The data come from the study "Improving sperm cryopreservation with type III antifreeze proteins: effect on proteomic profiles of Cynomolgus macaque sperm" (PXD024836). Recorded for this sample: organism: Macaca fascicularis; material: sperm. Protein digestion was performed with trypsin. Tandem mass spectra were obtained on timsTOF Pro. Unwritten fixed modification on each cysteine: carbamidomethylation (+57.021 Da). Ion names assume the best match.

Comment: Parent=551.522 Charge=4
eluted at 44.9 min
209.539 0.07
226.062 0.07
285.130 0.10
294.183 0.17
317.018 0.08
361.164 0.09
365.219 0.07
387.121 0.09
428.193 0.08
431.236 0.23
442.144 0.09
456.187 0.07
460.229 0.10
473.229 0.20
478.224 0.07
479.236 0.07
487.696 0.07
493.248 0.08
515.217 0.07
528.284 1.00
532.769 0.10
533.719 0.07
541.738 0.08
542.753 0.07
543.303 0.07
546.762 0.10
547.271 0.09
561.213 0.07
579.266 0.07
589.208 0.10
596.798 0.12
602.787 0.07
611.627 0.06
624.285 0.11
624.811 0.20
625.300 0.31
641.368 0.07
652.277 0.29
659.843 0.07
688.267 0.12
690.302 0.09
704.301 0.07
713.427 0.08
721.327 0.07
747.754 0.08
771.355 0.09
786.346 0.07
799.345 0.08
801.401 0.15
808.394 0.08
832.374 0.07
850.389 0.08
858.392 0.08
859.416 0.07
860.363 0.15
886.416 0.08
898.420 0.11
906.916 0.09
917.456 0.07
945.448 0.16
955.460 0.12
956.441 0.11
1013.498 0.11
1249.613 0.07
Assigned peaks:
431.236,y3
528.284,y4
641.368,y5
801.401,y6
850.389,y15++
906.916,y16++
294.183,b3
808.394,b8
945.448,b9
473.229,b9++
546.762,b10++
624.811,b12++
955.460,b18++
898.420,y16-NH3++
917.456,a9
547.271,p-NH3++++
428.193,int PGCL
442.144,int SCGH
652.277,int PISCGH
Match: IT(-h2o)PPISCGHFVGPGCLPHFK, probability 0.80
Measured neutral mass: 2202.059 Da